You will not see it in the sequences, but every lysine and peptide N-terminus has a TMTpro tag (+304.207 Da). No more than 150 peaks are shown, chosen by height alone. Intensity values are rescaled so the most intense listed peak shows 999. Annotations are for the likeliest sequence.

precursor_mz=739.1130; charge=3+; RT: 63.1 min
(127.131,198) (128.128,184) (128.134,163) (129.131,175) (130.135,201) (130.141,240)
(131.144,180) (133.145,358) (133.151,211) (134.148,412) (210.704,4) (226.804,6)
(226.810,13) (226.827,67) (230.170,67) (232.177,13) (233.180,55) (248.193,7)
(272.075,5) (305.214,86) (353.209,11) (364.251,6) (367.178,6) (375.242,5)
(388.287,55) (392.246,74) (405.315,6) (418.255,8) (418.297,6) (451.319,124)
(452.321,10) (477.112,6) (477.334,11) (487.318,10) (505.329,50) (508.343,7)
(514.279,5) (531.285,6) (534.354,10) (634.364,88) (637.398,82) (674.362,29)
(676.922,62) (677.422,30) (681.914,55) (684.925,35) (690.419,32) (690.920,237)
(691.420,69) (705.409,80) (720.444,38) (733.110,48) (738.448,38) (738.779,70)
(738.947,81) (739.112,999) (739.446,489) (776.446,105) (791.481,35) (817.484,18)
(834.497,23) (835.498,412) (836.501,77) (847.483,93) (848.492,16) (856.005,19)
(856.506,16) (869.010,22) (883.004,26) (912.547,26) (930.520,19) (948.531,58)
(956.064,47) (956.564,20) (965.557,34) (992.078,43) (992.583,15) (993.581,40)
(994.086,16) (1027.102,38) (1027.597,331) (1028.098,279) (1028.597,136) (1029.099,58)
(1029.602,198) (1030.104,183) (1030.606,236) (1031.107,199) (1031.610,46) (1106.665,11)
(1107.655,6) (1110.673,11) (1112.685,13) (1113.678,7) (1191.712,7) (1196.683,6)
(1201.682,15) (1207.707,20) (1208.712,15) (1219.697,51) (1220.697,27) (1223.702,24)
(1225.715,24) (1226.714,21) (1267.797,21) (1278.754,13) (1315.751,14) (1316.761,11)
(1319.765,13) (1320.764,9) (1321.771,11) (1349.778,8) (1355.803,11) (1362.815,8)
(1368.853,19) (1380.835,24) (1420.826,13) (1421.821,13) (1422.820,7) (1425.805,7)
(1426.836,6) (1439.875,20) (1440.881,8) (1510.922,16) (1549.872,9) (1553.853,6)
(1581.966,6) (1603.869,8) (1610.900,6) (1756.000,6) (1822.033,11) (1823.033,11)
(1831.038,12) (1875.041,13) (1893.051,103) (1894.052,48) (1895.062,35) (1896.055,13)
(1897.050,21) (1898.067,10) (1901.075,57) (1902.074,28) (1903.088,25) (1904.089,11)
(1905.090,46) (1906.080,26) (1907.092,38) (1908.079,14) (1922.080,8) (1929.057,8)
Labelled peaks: y1 = 451.319; y2 = 637.398; y4 = 835.498; y4++ = 418.255; y5 = 1267.797; y6 = 1368.853; y6++ = 684.925; y7 = 1439.875; y7++ = 720.444; y8 = 1510.922; y9 = 1581.966; y9++ = 791.481; y10++ = 856.005; y11++ = 912.547; b1 = 392.246; b2 = 505.329; b4 = 705.409; b5 = 776.446; b6 = 847.483; b7 = 948.531; b8 = 1380.835; b8++ = 690.920; b11++ = 883.004; y4-H2O = 817.484; b2-H2O = 487.318; b7-H2O = 930.520; b8-H2O = 1362.815; b8-H2O++ = 681.914; a1 = 364.251; a2 = 477.334; prec-H2O+++ = 733.110; prec+++ = 739.112; TK internal = 534.354; cleaved tag = 305.214; tag reporter = 127.131; tag reporter = 128.128; tag reporter = 128.134; tag reporter = 129.131; tag reporter = 130.135; tag reporter = 130.141; tag reporter = 131.144; tag reporter = 133.145; tag reporter = 133.151; tag reporter = 134.148; y1 13C = 452.321; b8++ 13C = 691.420; prec+++ 13C = 739.446; y4 13C = 836.501; b6 13C = 848.492; y10++ 13C = 856.506; y7 13C = 1440.881
Peptide: SLEAAATKPTWK
Confidence: 99%
Chemical formula: C83[13C]21H170N18[15N]6O27 | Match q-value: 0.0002 | Protein match: 2-nitropropane dioxygenase (Bd2156, Q6ML62)

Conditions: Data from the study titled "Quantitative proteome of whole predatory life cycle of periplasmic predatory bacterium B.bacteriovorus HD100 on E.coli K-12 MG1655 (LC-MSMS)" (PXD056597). The specimen is from Bdellovibrio bacteriovorus HD100. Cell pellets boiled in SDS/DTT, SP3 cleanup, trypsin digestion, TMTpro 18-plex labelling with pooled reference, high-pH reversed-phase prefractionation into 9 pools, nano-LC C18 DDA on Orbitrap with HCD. Recorded for this sample: strain: HD100 and K-12 MG1655; material: cell pellet; genotype: wild type; medium: Ca/HEPES buffer. Protease for the digest: trypsin. Acquisition was done on Orbitrap Fusion Lumos.